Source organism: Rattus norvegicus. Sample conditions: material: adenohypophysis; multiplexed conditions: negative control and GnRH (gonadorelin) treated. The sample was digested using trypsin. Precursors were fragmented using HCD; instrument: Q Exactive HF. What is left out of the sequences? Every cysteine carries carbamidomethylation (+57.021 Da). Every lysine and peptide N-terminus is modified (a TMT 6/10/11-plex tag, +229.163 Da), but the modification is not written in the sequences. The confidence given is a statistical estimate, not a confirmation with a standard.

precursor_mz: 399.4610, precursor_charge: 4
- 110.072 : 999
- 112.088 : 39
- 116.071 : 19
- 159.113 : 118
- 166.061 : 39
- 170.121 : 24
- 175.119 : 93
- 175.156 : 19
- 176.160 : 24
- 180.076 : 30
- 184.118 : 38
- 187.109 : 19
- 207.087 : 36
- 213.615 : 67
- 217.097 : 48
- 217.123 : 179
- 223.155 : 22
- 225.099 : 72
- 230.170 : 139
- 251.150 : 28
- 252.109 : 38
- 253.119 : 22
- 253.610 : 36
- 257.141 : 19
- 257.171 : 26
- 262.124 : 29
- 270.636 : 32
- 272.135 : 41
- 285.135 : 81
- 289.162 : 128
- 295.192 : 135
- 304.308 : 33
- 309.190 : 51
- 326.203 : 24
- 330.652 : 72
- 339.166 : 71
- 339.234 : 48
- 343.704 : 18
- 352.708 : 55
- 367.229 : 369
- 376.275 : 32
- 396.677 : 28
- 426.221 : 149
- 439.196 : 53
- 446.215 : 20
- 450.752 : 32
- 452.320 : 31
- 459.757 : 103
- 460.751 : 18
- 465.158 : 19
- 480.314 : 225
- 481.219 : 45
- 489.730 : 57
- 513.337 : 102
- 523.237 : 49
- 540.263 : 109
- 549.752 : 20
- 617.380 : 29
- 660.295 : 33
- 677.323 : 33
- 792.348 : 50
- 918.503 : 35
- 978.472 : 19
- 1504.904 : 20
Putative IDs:
1. HLHSVDHNHNR (0.99)
Modified residues: only the fixed ones | Elemental formula: C64[13C]4H104N25[15N]O19 | Calculated mass: 1593.8076 Da | Error: +4.6 ppm | Intensity explained: 79% | Backbone bonds with an ion: 10 of 10 | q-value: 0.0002 | Neutral mass: 1593.815 Da | Order taken from the database: none
Explained peaks: imm(H) (110.07); imm(R-NH3) (112.09); int SV-CO (159.11); y1 (175.12); b1^2 (184.12); int SV (187.11); int HS-H2O (207.09); y3^2 (213.62); int LH-CO (223.16); int HS (225.10); whole tag (230.17); int LH (251.15); int HN (252.11); y4-NH3^2 (262.12); y4^2 (270.64); y2-NH3 (272.14); y2 (289.16); b3^2 (309.19); y5-NH3^2 (330.65); y5^2 (339.17); a1 (339.23); b4-H2O^2 (343.70); b4^2 (352.71); b1 (367.23); y6^2 (396.68); y3 (426.22); int HSVD (439.20); y7^2 (446.22); b6-H2O^2 (450.75); a2 (452.32); b6^2 (459.76); b2 (480.31); y8-NH3^2 (481.22); y8^2 (489.73); y4-NH3 (523.24); y4 (540.26); y9-NH3^2 (549.75); b3 (617.38); y5-NH3 (660.30); y5 (677.32); y6 (792.35); b6 (918.50)